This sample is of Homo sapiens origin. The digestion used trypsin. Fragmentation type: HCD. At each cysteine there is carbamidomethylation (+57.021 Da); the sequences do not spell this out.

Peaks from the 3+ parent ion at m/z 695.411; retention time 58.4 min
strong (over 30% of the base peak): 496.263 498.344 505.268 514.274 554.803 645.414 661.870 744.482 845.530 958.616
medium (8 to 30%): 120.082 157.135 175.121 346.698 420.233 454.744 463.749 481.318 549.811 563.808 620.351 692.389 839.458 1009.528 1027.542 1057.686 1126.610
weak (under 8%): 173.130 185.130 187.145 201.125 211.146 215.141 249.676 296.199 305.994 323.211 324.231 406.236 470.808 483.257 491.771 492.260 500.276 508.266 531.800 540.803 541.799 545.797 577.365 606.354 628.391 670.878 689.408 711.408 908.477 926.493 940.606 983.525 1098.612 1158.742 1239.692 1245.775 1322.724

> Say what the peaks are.
175.121 = y1+, 498.344 = y4+, 249.676 = y4++, 645.414 = y5+, 323.211 = y5++, 744.482 = y6+, 845.530 = y7+, 958.616 = y8+, 1057.686 = y9+, 1158.742 = y10+, 1245.775 = y11+, 185.130 = b2+, 577.365 = b5+, 692.389 = b6+, 346.698 = b6++, 839.458 = b7+, 420.233 = b7++, 926.493 = b8+, 463.749 = b8++, 1027.542 = b9+, 514.274 = b9++, 1126.610 = b10+, 563.808 = b10++, 1239.692 = b11+, 620.351 = b11++, 670.878 = b12++, 481.318 = y4-NH3+, 628.391 = y5-NH3+, 940.606 = y8-H2O+, 470.808 = y8-H2O++, 908.477 = b8-H2O+, 454.744 = b8-H2O++, 1009.528 = b9-H2O+, 505.268 = b9-H2O++, 554.803 = b10-H2O++, 1322.724 = b12-H2O+, 661.870 = b12-H2O++, 711.408 = b13-H2O++, 157.135 = a2+, 1098.612 = a10+, 689.408 = parent-H2O+++, 173.130 = int TV-CO, 187.145 = int LT-CO, 201.125 = int TV, 211.146 = int PI, 215.141 = int LT, 324.231 = int PIL, 508.266 = int VRHD, 120.082 = imm(F)

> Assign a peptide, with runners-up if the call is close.
1) AIVRHDFSTVLTVFPILR [secure]

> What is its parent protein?
Exocyst complex component 7 (EXOC7, Q9UPT5), residues 420 to 437.

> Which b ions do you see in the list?
b2, b5, b6, b7, b8, b9, b10, b11 and b12.

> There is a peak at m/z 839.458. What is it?
The peak at m/z 839.458 is assigned to b7+, which represents the first 7 residues (AIVRHDF), charge 1+.

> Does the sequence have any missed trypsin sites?
missed=1; after R4.